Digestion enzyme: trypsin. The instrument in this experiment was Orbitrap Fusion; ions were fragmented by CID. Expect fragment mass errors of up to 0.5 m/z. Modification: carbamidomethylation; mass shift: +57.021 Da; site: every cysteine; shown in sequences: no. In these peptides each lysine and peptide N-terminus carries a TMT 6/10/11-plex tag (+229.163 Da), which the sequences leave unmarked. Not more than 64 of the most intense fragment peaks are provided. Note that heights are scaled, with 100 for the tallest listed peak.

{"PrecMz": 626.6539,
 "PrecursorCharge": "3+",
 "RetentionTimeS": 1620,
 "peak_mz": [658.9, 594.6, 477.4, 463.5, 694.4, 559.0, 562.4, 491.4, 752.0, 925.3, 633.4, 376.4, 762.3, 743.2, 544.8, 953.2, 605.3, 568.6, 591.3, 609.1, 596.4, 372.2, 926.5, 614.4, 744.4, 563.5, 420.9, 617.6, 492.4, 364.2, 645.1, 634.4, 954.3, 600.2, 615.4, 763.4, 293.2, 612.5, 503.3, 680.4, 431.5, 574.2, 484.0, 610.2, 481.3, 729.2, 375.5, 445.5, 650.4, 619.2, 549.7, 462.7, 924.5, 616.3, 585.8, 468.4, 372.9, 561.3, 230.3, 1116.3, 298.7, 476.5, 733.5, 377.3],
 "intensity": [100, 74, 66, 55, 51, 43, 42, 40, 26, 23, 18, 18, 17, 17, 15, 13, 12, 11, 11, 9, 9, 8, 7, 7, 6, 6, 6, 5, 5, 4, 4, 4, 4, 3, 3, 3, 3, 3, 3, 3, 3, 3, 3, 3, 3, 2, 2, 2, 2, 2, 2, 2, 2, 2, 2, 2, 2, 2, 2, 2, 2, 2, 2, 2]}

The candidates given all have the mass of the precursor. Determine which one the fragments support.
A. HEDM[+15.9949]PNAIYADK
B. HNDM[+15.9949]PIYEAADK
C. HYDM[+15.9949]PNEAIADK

(B)
The number of matched b and y ions is 8 for A, 21 for B and 9 for C.

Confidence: 99%
Assignments: 372.2 = b(4)^2+, 376.4 = y(1), 377.3 = y(1) isotope, 420.9 = b(5)^2+, 463.5 = y(6)^2+, 477.4 = b(6)^2+, 481.3 = b(2), 491.4 = y(2), 492.4 = y(2) isotope, 559.0 = b(7)^2+, 562.4 = y(3), 563.5 = y(3) isotope, 568.6 = y(8)^2+, 596.4 = b(3), 633.4 = y(4), 634.4 = y(4) isotope, 658.9 = b(9)^2+, 694.4 = b(10)^2+, 743.2 = b(4), 752.0 = b(11)^2+, 762.3 = y(5), 763.4 = y(5) isotope, 925.3 = y(6), 926.5 = y(6) isotope